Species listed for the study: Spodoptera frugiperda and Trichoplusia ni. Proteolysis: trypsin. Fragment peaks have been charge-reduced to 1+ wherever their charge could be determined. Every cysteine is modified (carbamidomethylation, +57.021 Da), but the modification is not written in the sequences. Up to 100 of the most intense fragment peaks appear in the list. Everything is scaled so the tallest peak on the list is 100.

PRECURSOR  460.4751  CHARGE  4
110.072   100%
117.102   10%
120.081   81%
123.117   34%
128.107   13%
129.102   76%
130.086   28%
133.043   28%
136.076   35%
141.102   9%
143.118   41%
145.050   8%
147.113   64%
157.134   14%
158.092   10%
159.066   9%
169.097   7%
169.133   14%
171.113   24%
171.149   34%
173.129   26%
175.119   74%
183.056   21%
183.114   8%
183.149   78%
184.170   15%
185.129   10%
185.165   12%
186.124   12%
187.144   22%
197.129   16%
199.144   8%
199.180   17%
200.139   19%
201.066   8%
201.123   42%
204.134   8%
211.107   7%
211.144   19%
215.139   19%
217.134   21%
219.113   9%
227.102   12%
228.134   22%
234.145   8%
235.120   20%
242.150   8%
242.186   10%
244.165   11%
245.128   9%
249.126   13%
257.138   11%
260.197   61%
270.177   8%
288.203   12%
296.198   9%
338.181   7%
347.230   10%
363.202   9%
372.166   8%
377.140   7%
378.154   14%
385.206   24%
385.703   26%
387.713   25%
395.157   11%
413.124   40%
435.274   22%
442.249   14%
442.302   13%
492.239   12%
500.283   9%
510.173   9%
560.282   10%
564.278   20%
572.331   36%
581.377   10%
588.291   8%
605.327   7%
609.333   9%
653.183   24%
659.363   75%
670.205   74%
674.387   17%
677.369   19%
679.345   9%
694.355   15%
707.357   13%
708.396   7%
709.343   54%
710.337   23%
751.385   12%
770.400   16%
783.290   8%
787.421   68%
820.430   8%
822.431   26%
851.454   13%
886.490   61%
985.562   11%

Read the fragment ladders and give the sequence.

Precursor at m/z 460.4751 and 4+, hence neutral mass 1837.871 Da.

y series, read from the C-terminus, beginning at water plus a proton (19.018):
y1 175.119: +156.101 = R
y2 288.203: +113.084 = L/I
y3 435.274: +147.071 = F
y4 572.331: +137.057 = H
y5 659.363: +87.032 = S
y6 787.421: +128.058 = Q
y7 886.490: +99.069 = V
y8 985.562: +99.072 = V
Gap between the last y ion and the whole peptide (MH+): 853.32 = an open gap

b ions read from the N-terminal end; the starting point is a proton (1.007):
b(n) 670.205: +669.198 = an open gap
b(n) 783.290: +113.085 = L/I

The complement of y 985.562 lies 71.03 from b 783.290: A

These singly charged ions give only part of the sequence: [669.198]LAVVQSHFLR. L = Leu or Ile.

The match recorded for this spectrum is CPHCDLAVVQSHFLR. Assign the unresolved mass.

669.198 Da is C[Carbamidomethyl]PHC[Carbamidomethyl]D, whose residues add up to 669.200.
Whole peptide: calculated 1837.872 Da, measured 1837.871.

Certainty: very strong
Annotation:
175.119,y1 +R
288.203,y2 +L
435.274,y3 +F
572.331,y4 +H
659.363,y5 +S
787.421,y6 +Q
886.490,y7 +V
985.562,y8 +V
560.282,y14(3+)
670.205,b5
783.290,b6 +L
158.092,y1-NH3
770.400,y6-NH3
385.206,y6-H2O(2+)
385.703,y6-NH3(2+)
377.140,b3-H2O
133.043,a1
372.166,internal SHF
413.124,internal HCD
510.173,internal PHCD
110.072,immonium H
120.081,immonium F